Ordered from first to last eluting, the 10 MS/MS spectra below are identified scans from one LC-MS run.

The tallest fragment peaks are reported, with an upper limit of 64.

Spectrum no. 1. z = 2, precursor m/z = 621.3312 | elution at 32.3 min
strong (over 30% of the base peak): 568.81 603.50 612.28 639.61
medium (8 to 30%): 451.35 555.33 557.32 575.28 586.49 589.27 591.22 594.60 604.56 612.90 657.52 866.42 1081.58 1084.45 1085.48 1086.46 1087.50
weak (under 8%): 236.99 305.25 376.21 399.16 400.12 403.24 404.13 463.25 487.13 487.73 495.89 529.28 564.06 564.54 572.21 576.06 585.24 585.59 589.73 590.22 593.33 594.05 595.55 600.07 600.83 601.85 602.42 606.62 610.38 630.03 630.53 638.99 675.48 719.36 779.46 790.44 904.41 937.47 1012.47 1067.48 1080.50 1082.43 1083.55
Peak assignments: y6 at 594.60, y8 at 779.46, y9 at 866.42, b1 at 376.21, b2 at 463.25, b3 at 591.22, b5 at 719.36, b6 at 790.44, b8 at 904.41, b9 at 1067.48, parent-H2O 2+ at 612.28
Ranking:
  [+304.2071]-ASQGAAGGYR (90%)

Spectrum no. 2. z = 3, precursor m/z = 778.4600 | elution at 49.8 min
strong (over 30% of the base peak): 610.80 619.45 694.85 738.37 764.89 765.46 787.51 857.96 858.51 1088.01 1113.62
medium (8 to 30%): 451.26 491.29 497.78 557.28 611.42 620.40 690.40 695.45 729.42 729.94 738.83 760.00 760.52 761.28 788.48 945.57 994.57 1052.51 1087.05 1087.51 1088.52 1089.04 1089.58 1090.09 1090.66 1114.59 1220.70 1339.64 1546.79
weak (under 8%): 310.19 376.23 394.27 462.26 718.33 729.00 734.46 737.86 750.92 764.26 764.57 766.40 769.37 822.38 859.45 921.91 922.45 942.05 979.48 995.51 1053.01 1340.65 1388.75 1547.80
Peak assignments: y1 at 451.26, y3 at 619.45, y3 2+ at 310.19, y4 at 690.40, y5 at 787.51, y5 2+ at 394.27, y6 at 858.51, y7 at 945.57, y9 at 1113.62, y9 2+ at 557.28, y11 at 1339.64, y13 2+ at 921.91, y14 2+ at 979.48, b1 at 376.23, b2 at 491.29, b3 2+ at 462.26, b4 at 994.57, b4 2+ at 497.78, b6 at 1220.70, b6 2+ at 610.80, b8 at 1388.75, b8 2+ at 694.85, b9 2+ at 738.37, b10 at 1546.79, b11 2+ at 822.38, b12 2+ at 857.96, b14 2+ at 942.05, b9-H2O 2+ at 729.42, b10-H2O 2+ at 764.89, y3 isotope at 620.40, y5 isotope at 788.48, y6 isotope at 859.45, b4 isotope at 995.51, y9 isotope at 1114.59, y11 isotope at 1340.65, b10 isotope at 1547.80
Ranking:
  [+304.2071]-ADK[+304.2071]APEPASAPAPAK[+304.2071] (99%)

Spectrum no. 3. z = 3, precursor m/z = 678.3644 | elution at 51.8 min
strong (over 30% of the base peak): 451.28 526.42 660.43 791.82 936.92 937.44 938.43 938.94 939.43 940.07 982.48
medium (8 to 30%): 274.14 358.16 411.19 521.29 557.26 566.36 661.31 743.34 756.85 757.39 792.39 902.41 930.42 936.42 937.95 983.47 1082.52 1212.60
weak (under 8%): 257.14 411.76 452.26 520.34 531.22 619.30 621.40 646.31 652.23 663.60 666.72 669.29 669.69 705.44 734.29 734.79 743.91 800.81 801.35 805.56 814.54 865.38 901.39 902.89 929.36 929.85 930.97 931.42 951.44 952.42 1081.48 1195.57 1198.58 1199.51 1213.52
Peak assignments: y1 at 451.28, y2 at 566.36, y4 2+ at 411.19, y6 2+ at 526.42, y8 2+ at 619.30, y10 2+ at 756.85, y11 2+ at 814.54, b2 at 521.29, b6 at 982.48, b8 at 1212.60, b10 2+ at 734.29, b11 2+ at 791.82, y3-NH3 at 705.44, b8-NH3 at 1195.57, y1 isotope at 452.26, b6 isotope at 983.47, b8 isotope at 1213.52
Ranking:
  [+304.2071]-TDFQADTEVRDK[+304.2071] (99%)

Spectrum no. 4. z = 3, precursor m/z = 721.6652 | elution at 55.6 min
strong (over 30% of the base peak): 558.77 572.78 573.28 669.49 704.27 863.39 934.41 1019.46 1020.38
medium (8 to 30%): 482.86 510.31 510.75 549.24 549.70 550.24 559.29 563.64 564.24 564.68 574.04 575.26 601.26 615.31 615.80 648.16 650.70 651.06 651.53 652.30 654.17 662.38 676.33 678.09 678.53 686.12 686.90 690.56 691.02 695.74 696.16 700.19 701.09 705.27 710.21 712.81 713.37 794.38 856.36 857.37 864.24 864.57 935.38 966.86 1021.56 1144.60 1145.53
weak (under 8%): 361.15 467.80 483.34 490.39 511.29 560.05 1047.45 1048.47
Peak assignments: y3 at 361.15, y4 at 490.39, y8 at 863.39, y9 at 934.41, y9 2+ at 467.80, y10 at 1047.45, y11 at 1144.60, y11 2+ at 572.78, b5 at 856.36, b6 at 1019.46, b8 2+ at 615.31, b9 2+ at 651.06, y5-H2O at 559.29, a4 at 713.37, b5 isotope at 857.37, y8 isotope at 864.24, y9 isotope at 935.38, b6 isotope at 1020.38, y11 isotope at 1145.53
Ranking:
  [+304.2071]-GYSEDYPIADNGSEEGR (90%)

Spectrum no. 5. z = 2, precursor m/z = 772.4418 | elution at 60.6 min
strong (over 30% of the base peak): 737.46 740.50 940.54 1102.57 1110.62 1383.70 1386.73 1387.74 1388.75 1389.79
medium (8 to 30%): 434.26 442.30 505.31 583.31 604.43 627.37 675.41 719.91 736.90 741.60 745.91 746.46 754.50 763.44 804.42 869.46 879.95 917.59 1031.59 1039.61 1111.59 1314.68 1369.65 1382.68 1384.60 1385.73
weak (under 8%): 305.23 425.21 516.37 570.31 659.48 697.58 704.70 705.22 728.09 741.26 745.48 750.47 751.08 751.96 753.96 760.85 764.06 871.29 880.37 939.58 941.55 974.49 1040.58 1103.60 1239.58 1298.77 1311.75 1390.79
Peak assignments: y4 at 442.30, y6 at 570.31, y7 at 627.37, y8 at 740.50, y9 at 869.46, y10 at 940.54, y11 at 1039.61, y12 at 1110.62, b1 at 434.26, b2 at 505.31, b3 at 604.43, b4 at 675.41, b5 at 804.42, b6 at 917.59, b7 at 974.49, b8 at 1031.59, b9 at 1102.57, b11 at 1298.77, b12 at 1369.65, y4-NH3 at 425.21, parent-H2O 2+ at 763.44, y10 isotope at 941.55, y11 isotope at 1040.58, b9 isotope at 1103.60, y12 isotope at 1111.59
Ranking:
  [+304.2071]-EAVAELGGAPVAR (99%)

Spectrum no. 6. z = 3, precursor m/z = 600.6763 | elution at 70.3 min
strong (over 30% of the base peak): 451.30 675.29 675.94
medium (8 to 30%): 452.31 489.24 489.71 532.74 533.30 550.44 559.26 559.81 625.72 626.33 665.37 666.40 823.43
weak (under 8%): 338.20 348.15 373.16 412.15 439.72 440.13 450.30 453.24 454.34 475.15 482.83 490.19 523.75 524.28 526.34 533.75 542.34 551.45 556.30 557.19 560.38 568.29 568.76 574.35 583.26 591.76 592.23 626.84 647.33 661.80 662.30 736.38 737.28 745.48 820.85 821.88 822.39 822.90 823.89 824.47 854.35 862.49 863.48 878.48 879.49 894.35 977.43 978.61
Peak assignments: y1 at 451.30, y2 at 550.44, y3 at 665.37, y4 at 736.38, y5 at 823.43, b5 at 878.48, b6 at 977.43, b6 2+ at 489.24, b7 2+ at 532.74, b9 2+ at 625.72, b10 2+ at 675.29, y3-H2O at 647.33, b8-H2O 2+ at 559.26, y1 isotope at 452.31, y3 isotope at 666.40, y4 isotope at 737.28
Ranking:
  [+304.2071]-TSWAQVSADVK[+304.2071] (99%)

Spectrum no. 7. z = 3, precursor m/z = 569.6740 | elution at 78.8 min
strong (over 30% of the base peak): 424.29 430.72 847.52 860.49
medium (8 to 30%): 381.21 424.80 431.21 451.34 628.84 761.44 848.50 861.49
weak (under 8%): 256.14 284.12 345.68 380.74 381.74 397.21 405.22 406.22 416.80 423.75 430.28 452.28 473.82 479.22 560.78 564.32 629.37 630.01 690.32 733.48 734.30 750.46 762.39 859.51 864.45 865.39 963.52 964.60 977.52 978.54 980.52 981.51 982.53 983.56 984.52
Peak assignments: y1 at 451.34, y4 at 847.52, y4 2+ at 424.29, b4 2+ at 345.68, b5 at 761.44, b5 2+ at 381.21, b6 at 860.49, b6 2+ at 430.72, b7 2+ at 479.22, b9 2+ at 628.84, y3-NH3 at 733.48, y1 isotope at 452.28, y3-NH3 isotope at 734.30, b5 isotope at 762.39, y4 isotope at 848.50, b6 isotope at 861.49
Ranking:
  [+304.2071]-GEAQAVPWLK[+304.2071] (99%)

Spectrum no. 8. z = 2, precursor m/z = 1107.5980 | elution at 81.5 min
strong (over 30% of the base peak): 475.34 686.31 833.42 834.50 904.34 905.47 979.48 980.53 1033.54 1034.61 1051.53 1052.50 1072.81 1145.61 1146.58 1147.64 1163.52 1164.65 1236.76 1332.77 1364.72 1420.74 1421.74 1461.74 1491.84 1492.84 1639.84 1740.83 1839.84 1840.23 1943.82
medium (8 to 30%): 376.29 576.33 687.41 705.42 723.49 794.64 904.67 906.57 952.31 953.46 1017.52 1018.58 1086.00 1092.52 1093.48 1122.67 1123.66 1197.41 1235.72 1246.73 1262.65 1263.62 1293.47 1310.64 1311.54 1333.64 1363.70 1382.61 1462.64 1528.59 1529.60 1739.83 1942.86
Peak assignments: y9 at 979.48, y10 at 1092.52, y11 at 1163.52, y12 at 1262.65, y13 at 1363.70, y14 at 1420.74, y15 at 1491.84, y17 at 1739.83, b1 at 376.29, b2 at 475.34, b3 at 576.33, b4 at 723.49, b5 at 794.64, b8 at 1051.53, b9 at 1122.67, b10 at 1235.72, b15 at 1740.83, b4-H2O at 705.42, b6-H2O at 833.42, b8-H2O at 1033.54, y9 isotope at 980.53, b8-H2O isotope at 1034.61, y10 isotope at 1093.48, y12 isotope at 1263.62
Ranking:
  [+304.2071]-AVTFAGTVALSNC[+57.0215]SGSLVR (99%)

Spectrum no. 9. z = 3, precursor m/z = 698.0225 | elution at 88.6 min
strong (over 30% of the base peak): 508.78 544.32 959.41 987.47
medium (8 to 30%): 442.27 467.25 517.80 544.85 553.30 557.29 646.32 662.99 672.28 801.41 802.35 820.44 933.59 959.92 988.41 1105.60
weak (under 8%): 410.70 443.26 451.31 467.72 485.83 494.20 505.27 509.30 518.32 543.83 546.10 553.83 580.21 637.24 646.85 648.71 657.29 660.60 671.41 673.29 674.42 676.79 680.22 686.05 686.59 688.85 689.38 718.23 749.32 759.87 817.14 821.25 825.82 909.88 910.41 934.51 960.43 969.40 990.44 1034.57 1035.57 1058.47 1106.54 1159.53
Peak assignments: y4 at 442.27, y5 at 557.29, y6 at 672.28, y7 at 801.41, y8 at 987.47, y8 2+ at 494.20, y9 at 1058.47, y10 at 1159.53, b2 at 505.27, b4 at 749.32, b5 at 820.44, b6 at 933.59, b6 2+ at 467.25, b7 at 1034.57, b7 2+ at 517.80, b8 at 1105.60, b8 2+ at 553.30, b9 2+ at 646.32, b15 2+ at 959.41, b8-H2O 2+ at 544.32, y4 isotope at 443.26, y6 isotope at 673.29, y7 isotope at 802.35, b5 isotope at 821.25, b6 isotope at 934.51, y8 isotope at 988.41, b7 isotope at 1035.57, b8 isotope at 1106.54
Ranking:
  [+304.2071]-SIDEALTAWEDDPAVR (99%)

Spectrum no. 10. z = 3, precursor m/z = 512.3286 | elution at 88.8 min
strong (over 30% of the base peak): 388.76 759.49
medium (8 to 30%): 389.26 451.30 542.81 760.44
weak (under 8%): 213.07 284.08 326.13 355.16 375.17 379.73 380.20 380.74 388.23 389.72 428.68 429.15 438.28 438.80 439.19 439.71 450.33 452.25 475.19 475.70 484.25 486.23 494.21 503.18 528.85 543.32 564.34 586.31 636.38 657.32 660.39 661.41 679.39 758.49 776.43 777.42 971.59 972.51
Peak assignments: y1 at 451.30, y2 at 564.34, y4 at 776.43, y4 2+ at 388.76, y5 2+ at 438.28, b3 at 660.39, b4 at 759.49, b6 at 971.59, b6 2+ at 486.23, b7 2+ at 542.81, y4-H2O at 758.49, y4-H2O 2+ at 379.73, y1 isotope at 452.25, b3 isotope at 661.41, b4 isotope at 760.44, y4 isotope at 777.42, b6 isotope at 972.51
Ranking:
  [+304.2071]-LLEVPDLK[+304.2071] (99%)

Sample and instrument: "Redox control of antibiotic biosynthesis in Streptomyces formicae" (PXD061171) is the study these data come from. Sampled organism(s): Streptomyces formicae. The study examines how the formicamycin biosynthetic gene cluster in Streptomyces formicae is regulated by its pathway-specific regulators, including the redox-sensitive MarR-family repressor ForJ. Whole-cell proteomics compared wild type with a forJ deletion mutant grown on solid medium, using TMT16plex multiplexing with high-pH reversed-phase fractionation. Conditions of this sample: material: whole-cell biomass; medium: SFM agar; time: 5 days growth. Proteolysis was carried out with trypsin. Spectra were acquired by CID fragmentation; the instrument was Orbitrap Eclipse. Fragments were measured at unit resolution, so match them within 0.5 m/z.